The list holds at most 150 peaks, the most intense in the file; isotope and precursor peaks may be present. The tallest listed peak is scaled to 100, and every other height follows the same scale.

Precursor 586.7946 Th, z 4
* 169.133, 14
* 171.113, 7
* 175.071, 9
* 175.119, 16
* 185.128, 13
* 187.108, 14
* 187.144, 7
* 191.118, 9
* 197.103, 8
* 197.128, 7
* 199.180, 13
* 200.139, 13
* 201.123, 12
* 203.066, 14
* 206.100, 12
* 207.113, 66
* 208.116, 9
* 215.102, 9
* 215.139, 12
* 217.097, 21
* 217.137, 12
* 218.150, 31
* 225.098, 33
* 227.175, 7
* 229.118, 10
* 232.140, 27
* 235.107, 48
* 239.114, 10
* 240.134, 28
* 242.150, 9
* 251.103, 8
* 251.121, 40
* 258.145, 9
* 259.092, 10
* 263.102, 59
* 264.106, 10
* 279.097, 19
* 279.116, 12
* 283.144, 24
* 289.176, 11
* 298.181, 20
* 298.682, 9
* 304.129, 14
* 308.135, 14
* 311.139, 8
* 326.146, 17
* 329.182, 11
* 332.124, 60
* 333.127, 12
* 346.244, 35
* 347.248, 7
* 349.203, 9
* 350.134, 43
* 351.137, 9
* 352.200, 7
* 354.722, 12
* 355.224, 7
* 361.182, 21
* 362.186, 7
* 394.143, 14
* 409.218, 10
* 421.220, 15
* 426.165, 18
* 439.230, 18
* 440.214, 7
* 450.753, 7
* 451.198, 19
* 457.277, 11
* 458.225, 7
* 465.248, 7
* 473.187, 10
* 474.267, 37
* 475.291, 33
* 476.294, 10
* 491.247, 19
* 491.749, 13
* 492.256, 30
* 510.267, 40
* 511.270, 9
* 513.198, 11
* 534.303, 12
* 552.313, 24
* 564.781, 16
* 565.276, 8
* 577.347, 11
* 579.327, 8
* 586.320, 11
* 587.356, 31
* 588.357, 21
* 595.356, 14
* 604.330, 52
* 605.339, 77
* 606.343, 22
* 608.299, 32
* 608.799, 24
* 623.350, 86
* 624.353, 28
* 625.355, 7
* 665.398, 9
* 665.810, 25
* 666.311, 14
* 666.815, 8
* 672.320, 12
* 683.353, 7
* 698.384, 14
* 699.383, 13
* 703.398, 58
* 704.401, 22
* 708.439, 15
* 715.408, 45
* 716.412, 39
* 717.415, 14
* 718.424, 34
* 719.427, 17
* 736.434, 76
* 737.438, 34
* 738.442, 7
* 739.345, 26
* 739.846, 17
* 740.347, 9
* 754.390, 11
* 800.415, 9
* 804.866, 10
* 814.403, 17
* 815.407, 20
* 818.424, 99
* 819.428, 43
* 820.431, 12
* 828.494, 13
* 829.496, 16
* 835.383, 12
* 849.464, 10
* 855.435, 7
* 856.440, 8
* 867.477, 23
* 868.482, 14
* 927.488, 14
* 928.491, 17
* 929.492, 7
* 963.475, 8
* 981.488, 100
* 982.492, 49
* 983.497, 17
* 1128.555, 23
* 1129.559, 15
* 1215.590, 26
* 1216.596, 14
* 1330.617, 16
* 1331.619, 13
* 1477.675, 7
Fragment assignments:
ion	m/z
int DS-CO	175.071
b2	185.128
int DV-CO	187.108
int TL-CO	187.144
int SH-CO	197.103
int TL-H2O	197.128
int LL-CO	199.180
y2-H2O	200.139
y2-NH3	201.123
int DS	203.066
int SF-CO	207.113
int SF-CO M+1	208.116
int DV	215.102
int TL	215.139
int SF-H2O	217.097
y2	218.150
int SH	225.098
int LL	227.175
int VE	229.118
int SF	235.107
int HT	239.114
int EK-H2O	240.134
int YD-CO	251.103
int MF-CO	251.121
int EK	258.145
int EE	259.092
int FD	263.102
int FD M+1	264.106
int YD	279.097
int MF	279.116
int FY-CO	283.144
int SHT-H2O	308.135
int FY	311.139
int SHT	326.146
int EKA	329.182
int FDS-H2O	332.124
int FDS-H2O M+1	333.127
y3	346.244
y3 M+1	347.248
int FDS	350.134
int FDS M+1	351.137
y6²⁺	352.200
int MFD	394.143
b4	409.218
int FYD	426.165
int LSHT	439.230
y4-H2O	457.277
int EEKA	458.225
int DVEE	473.187
y4	475.291
y4 M+1	476.294
y8²⁺	491.247
y8²⁺ M+1	491.749
b5-H2O	492.256
b5	510.267
b5 M+1	511.270
int DSFY	513.198
y9²⁺	564.781
a6	595.356
y5	604.330
b6-H2O	605.339
b6-H2O M+1	606.343
y10²⁺	608.299
y10²⁺ M+1	608.799
b6	623.350
b6 M+1	624.353
b6 M+2	625.355
y11²⁺	665.810
y11²⁺ M+1	666.311
y11²⁺ M+2	666.815
y6	703.398
y6 M+1	704.401
a7	708.439
b7-H2O	718.424
b7-H2O M+1	719.427
b7	736.434
b7 M+1	737.438
b7 M+2	738.442
y12²⁺	739.345
y12²⁺ M+1	739.846
y12²⁺ M+2	740.347
y7-H2O	800.415
y13²⁺	804.866
y7	818.424
y7 M+1	819.428
y7 M+2	820.431
b8-H2O	849.464
b8	867.477
b8 M+1	868.482
y8-H2O	963.475
y8	981.488
y8 M+1	982.492
y8 M+2	983.497
y9	1128.555
y9 M+1	1129.559
y10	1215.590
y10 M+1	1216.596
y11	1330.617
y11 M+1	1331.619
y12	1477.675
Best candidate: ALSHTLLMFDSFYDVEEKAK, secure
Molecular formula: C107H162N24O33S | Calculated mass: 2343.1457 Da | Error: +1.5 ppm | Bond coverage: 16 of 19 | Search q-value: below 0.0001 | Protein match: Aconitate hydratase B (acnB, B6EL27) | Protein positions: 118-137
Looks chimeric with: IKGNTGENLLQLLEGR, charge 3, m/z 585.66; its peaks: y1 175.119, y2 232.140, y3 361.182, y4 474.267, y6 715.408, b8 814.403, y7 828.494, b9 927.488

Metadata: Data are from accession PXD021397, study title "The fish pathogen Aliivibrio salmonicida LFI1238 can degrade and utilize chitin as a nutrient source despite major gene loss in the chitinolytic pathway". The origin of the sample is Aliivibrio salmonicida LFI1238. Sample details: strain: LFI1238; medium: minimal medium with 1% beta-chitin as sole carbon source; time: mid-exponential phase. The protease here was trypsin. Instrument = Q Exactive; fragmentation = HCD.